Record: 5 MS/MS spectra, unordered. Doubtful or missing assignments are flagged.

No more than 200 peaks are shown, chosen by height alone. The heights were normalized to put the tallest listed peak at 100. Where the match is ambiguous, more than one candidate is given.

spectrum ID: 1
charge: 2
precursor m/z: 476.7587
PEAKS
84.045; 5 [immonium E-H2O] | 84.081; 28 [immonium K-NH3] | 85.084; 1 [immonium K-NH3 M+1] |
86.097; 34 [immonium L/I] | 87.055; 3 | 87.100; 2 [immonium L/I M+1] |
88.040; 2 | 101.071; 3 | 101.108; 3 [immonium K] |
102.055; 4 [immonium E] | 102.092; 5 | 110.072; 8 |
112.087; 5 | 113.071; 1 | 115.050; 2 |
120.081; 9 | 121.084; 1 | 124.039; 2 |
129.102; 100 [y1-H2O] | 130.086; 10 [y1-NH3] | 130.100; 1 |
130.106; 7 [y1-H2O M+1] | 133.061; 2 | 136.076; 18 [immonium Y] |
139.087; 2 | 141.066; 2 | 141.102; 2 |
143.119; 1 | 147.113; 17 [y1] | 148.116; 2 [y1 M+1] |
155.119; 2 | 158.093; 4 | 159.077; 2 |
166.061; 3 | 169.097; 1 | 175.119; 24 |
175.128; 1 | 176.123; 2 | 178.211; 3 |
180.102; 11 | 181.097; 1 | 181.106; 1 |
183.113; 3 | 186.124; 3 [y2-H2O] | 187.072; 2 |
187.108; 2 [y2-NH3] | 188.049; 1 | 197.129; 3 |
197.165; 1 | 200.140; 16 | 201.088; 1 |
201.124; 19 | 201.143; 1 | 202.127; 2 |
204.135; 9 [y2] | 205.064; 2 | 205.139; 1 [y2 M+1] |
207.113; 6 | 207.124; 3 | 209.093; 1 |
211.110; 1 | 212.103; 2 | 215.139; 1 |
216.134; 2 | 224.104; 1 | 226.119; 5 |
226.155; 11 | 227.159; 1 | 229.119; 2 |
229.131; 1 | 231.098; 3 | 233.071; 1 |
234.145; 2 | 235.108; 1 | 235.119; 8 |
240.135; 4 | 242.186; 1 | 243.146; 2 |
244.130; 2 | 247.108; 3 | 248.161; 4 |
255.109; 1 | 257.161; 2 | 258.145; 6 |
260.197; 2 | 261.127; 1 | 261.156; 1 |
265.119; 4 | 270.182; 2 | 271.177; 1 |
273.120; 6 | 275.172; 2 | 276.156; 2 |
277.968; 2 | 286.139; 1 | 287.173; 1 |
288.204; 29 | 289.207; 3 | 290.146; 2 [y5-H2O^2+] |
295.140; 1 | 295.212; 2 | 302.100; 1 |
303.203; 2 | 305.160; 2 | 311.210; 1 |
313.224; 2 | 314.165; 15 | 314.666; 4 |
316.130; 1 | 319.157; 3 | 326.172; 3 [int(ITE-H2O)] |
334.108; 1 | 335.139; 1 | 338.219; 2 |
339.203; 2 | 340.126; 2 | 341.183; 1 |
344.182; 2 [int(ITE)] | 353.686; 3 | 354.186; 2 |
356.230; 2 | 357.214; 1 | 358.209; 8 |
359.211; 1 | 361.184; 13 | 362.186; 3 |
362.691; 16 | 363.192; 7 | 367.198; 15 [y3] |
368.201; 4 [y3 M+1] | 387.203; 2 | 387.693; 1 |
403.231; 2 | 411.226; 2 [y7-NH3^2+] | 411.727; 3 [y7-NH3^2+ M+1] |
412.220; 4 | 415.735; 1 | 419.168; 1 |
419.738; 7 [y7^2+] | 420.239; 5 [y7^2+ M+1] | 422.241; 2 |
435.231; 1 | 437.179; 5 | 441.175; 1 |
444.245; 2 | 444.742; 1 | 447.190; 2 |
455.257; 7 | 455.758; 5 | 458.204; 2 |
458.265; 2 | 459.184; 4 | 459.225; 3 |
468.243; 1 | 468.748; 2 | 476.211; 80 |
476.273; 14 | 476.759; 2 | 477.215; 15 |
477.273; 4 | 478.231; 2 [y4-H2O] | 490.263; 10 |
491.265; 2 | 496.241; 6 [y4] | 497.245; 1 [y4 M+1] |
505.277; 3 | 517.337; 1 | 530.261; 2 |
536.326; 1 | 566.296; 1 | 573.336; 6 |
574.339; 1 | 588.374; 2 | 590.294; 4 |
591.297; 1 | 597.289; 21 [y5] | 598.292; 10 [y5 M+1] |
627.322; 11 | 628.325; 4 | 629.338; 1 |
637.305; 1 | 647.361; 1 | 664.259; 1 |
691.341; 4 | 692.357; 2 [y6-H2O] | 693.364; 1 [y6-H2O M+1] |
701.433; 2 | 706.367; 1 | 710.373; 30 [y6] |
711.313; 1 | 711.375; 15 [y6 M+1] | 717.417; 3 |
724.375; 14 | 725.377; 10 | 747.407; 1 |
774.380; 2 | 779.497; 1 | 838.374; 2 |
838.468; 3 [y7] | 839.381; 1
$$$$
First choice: [Acetyl]-AKITEYGK at M+1
Certainty: 0.90
Next best: none in contention
Observed mass: 951.503 Da (M+1 peak)

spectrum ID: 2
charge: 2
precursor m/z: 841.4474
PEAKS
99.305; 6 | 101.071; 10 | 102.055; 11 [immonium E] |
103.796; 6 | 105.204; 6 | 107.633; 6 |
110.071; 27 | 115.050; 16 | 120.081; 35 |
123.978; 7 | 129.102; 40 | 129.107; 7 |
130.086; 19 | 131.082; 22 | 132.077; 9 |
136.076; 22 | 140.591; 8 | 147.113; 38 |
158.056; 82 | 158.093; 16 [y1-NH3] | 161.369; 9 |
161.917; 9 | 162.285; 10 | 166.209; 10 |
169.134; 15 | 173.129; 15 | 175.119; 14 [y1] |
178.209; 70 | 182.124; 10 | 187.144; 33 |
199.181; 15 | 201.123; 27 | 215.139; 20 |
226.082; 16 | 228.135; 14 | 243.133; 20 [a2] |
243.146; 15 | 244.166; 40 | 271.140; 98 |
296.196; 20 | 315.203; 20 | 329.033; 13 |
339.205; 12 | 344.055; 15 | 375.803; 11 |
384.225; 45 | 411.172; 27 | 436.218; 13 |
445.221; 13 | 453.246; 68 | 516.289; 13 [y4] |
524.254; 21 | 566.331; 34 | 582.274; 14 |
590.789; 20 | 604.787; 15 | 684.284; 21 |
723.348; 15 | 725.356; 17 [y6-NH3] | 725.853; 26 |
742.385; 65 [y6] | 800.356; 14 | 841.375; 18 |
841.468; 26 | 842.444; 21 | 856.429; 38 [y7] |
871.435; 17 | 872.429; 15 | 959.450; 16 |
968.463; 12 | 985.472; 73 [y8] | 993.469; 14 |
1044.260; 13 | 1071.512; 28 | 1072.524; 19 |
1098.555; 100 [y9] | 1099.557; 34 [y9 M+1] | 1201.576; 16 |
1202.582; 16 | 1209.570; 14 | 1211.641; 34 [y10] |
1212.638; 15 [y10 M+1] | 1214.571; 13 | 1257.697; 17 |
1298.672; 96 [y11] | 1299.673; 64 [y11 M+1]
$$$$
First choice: [Acetyl]-N[Deamidated]IISIIENPENINR
Certainty: 0.90
Next best: none in contention
Error: +7.1 ppm; Observed mass: 1680.880 Da

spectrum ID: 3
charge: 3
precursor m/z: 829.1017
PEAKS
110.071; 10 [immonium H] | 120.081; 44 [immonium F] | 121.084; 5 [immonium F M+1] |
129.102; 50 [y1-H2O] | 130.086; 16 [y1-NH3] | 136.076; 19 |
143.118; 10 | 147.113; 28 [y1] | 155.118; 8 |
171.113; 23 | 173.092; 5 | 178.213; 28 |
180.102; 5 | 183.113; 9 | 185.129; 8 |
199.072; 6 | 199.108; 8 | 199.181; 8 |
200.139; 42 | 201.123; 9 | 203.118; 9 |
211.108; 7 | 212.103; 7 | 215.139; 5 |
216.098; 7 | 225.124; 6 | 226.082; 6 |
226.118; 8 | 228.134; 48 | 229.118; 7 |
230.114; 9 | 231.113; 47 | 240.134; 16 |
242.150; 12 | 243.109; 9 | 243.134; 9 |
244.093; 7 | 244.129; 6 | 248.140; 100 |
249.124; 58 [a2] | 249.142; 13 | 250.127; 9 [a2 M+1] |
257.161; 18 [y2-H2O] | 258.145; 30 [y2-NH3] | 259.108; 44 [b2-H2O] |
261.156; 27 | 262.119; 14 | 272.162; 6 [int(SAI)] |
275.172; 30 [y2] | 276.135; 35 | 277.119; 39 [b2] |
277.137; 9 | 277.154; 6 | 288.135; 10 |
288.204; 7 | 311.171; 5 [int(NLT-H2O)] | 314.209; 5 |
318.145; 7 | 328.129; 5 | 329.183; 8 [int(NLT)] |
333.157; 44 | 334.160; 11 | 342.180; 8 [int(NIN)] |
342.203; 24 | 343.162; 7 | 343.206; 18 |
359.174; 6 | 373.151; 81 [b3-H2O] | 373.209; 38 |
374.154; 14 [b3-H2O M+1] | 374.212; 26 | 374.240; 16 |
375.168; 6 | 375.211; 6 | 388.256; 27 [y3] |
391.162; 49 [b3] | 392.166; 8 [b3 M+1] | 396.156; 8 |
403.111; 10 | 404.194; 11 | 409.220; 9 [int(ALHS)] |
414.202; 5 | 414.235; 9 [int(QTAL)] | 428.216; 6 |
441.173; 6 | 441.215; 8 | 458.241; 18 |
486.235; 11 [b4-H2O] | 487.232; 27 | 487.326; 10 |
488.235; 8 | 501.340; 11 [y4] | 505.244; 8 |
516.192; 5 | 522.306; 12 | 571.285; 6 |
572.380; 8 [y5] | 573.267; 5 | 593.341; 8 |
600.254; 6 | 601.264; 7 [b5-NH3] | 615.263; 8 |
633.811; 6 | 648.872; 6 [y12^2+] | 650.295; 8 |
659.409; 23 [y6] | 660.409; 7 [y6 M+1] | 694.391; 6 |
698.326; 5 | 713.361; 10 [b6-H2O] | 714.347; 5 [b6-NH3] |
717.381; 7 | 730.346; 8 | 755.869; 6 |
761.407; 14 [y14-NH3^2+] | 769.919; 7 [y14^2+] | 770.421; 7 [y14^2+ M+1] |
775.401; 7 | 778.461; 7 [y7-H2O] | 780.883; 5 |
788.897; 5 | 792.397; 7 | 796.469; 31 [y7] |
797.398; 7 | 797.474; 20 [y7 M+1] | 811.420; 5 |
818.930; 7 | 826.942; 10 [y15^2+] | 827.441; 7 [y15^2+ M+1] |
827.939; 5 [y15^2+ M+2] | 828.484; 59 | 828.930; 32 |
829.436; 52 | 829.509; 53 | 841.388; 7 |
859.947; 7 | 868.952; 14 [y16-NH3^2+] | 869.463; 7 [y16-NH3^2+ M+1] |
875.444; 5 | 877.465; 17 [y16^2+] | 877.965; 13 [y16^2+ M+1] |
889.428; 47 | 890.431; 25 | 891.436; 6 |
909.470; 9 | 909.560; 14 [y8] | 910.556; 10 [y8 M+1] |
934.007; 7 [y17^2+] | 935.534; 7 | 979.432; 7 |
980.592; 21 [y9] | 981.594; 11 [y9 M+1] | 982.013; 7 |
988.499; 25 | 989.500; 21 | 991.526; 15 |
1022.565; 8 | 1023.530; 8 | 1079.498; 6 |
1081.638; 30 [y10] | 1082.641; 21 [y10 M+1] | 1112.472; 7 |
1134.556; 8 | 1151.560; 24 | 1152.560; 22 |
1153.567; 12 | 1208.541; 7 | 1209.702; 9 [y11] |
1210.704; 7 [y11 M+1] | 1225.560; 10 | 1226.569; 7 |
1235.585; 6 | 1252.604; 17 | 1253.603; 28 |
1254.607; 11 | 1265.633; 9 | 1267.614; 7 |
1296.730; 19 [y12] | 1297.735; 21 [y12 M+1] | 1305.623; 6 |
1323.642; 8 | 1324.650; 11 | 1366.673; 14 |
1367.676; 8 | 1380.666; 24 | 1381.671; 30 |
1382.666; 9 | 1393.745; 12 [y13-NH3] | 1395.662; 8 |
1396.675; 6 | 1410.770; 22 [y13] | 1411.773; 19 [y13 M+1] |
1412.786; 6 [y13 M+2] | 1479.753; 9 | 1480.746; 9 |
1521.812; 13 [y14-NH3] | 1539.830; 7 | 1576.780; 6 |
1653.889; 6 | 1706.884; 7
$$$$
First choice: EFNINLTNQNSQTALHSAIIQK at M+1
Certainty: 0.90
Next best: none in contention
Observed mass: 2484.283 Da (M+1 peak)

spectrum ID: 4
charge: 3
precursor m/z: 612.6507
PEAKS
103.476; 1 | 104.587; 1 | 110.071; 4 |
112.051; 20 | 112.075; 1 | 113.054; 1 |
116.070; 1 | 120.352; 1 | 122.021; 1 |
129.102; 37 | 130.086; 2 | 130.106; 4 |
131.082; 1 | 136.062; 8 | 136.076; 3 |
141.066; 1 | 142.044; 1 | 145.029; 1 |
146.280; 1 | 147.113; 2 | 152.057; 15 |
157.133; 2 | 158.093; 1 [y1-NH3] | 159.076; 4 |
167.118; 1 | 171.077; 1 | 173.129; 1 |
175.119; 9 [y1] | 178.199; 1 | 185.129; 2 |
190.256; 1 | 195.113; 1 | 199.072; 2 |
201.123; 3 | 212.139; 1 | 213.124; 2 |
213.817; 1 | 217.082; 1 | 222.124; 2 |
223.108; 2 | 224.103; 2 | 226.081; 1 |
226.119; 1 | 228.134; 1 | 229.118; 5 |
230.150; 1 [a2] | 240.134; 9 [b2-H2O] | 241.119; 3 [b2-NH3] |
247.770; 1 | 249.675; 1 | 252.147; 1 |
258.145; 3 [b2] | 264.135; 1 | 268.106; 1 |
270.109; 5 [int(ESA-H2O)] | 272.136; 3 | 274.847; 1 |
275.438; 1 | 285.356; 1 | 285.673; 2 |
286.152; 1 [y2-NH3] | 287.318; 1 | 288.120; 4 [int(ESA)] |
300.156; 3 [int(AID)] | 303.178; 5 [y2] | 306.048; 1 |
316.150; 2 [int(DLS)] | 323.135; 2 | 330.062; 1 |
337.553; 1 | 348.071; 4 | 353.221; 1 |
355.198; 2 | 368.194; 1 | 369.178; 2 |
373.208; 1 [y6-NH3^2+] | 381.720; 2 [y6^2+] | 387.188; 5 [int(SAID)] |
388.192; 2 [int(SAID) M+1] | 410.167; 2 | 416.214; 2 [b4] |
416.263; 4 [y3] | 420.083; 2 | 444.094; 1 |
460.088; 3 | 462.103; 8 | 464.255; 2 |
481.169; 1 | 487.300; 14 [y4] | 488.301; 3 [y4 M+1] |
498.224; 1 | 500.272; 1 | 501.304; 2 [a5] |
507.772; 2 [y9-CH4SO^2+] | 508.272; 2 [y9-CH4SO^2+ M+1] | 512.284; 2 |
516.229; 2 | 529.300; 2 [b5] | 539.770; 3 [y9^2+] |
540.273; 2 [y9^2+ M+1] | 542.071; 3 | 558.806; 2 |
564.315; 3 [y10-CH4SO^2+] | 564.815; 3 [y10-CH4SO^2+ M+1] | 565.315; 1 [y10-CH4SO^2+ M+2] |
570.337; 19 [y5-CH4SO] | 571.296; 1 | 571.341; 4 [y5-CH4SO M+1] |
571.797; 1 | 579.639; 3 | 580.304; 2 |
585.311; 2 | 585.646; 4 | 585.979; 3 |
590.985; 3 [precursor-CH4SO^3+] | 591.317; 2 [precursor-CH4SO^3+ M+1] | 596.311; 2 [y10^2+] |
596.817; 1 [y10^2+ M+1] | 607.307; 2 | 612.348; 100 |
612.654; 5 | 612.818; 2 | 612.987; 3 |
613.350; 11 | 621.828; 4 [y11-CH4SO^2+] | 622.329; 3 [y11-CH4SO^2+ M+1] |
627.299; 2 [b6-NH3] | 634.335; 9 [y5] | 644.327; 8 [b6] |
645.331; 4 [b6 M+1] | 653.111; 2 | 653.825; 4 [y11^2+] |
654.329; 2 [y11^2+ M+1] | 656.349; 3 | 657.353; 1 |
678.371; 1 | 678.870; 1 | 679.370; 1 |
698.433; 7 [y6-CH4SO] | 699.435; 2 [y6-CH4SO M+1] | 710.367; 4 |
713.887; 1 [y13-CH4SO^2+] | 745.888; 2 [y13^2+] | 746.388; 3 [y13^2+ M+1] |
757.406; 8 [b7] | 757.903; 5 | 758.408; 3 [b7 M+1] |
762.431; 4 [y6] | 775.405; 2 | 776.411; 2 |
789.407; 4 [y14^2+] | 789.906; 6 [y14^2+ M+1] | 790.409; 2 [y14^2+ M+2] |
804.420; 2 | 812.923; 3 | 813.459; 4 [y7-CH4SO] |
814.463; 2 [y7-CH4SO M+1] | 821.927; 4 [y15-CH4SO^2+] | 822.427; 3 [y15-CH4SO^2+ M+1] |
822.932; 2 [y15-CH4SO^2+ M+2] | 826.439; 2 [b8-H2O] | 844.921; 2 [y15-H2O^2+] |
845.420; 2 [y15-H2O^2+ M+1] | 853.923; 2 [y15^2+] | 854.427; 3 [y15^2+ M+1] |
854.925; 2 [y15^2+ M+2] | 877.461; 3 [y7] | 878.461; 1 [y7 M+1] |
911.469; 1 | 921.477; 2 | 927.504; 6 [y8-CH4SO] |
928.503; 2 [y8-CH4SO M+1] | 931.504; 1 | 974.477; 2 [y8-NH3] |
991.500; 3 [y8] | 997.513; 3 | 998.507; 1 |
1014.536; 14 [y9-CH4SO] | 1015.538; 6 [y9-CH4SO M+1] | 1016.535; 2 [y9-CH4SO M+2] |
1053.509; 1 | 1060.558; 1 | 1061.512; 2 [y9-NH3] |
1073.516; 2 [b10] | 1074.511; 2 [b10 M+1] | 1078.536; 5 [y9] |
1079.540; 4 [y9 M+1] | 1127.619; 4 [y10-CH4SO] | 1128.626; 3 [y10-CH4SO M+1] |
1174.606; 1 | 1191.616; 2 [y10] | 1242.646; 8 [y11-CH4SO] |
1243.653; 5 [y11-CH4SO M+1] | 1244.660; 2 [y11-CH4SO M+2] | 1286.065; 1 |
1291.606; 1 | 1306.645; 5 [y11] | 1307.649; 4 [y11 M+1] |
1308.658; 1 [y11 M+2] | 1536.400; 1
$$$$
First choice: KESAIDLSNDKM[Oxidation]ALQR at M+1
Certainty: 0.99
Next best: none in contention
Observed mass: 1834.930 Da (M+1 peak)

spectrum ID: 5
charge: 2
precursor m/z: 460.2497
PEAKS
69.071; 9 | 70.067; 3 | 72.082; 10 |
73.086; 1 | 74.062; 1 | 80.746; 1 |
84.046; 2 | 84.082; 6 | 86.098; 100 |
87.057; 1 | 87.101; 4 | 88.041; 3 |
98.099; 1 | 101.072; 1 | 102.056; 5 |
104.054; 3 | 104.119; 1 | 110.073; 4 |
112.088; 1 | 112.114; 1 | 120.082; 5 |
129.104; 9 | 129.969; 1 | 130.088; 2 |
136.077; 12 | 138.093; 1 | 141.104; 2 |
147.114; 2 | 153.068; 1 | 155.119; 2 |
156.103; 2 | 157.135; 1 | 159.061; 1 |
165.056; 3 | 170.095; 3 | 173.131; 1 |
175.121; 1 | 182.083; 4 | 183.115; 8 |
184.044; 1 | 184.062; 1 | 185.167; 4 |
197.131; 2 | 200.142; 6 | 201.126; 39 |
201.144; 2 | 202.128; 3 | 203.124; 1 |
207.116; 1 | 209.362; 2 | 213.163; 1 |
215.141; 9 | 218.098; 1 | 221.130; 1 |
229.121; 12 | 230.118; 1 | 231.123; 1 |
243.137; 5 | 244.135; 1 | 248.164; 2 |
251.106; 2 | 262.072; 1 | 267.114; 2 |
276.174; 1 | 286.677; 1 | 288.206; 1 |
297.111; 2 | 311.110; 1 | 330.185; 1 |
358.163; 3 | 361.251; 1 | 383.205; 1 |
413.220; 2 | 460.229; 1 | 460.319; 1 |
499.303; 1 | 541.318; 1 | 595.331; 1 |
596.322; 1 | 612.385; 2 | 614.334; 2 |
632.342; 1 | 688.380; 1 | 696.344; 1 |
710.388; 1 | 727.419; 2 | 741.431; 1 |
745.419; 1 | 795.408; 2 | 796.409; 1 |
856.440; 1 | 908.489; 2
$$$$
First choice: unknown
Observed mass: 918.485 Da

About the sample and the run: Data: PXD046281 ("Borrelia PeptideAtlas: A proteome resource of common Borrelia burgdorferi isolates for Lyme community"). Material from Borreliella burgdorferi was analysed. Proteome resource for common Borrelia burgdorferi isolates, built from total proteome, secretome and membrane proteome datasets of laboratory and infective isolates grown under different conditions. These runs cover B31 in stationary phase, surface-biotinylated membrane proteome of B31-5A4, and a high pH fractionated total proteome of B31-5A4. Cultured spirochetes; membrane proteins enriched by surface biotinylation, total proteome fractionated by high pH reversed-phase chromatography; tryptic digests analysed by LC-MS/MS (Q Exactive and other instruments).